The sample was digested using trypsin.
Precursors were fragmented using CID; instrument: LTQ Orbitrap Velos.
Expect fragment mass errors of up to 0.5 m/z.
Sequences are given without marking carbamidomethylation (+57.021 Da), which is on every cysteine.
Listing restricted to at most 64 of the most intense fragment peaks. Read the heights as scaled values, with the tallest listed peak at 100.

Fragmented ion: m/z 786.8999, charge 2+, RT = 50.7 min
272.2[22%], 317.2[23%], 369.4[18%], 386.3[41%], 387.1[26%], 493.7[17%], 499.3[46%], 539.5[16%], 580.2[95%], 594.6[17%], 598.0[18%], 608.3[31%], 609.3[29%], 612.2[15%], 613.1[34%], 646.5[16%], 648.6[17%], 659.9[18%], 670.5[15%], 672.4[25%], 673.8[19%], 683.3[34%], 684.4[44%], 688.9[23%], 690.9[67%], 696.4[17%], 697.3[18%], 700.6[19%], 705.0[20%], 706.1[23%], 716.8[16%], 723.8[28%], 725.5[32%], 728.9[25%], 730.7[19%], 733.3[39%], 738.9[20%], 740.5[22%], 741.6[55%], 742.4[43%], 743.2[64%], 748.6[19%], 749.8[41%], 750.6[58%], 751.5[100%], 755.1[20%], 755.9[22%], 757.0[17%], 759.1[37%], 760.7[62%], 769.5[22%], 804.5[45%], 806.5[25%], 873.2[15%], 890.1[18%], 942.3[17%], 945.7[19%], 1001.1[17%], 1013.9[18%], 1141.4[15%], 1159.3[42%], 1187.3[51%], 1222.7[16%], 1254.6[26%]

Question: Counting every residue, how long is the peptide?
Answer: Peptide length = 14 residues.

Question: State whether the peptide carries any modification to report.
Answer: No, there is none to report.

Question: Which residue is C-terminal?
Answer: Arginine (R)

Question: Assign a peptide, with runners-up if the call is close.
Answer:
* IADNPDYTAIINPR | 99%

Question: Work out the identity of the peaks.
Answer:
y2 or a3: 272.2
y3: 386.3
y4: 499.3
y10 2+: 580.2
b6-H2O: 608.3
y5: 612.2
y6: 683.3
b8-NH3: 873.2
b8: 890.1
y10: 1159.3
b11: 1187.3